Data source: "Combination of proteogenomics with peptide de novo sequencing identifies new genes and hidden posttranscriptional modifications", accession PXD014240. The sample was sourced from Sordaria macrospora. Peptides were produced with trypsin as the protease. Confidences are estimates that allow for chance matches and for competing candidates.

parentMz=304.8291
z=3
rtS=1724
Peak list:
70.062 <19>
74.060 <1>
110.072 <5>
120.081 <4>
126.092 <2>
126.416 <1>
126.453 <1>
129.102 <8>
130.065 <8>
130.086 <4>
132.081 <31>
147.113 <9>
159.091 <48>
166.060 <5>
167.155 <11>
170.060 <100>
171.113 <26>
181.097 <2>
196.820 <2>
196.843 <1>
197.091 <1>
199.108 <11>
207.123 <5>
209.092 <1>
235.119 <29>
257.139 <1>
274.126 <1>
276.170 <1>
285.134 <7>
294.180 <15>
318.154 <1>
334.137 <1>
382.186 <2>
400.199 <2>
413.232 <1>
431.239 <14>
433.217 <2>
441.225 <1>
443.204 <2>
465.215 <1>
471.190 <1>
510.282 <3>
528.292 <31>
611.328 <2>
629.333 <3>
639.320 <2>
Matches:
* WPTPHFK (confident)
Modified residues: none | Formula: C46H61N11O9 | Error: +0.1 ppm | Precursor neutral mass: 911.465 Da | Order not shown by the fragments: W1-P2
Ions assigned: 74.060 y1^2+, 110.072 H immonium, 120.081 F immonium, 129.102 y1-H2O, 130.086 y1-NH3, 147.113 y1, 159.091 W immonium, 276.170 y2-H2O, 294.180 y2, 382.186 PHF internal, 413.232 y3-H2O, 431.239 y3, 433.217 PTPH internal, 510.282 y4-H2O, 528.292 y4, 611.328 y5-H2O, 629.333 y5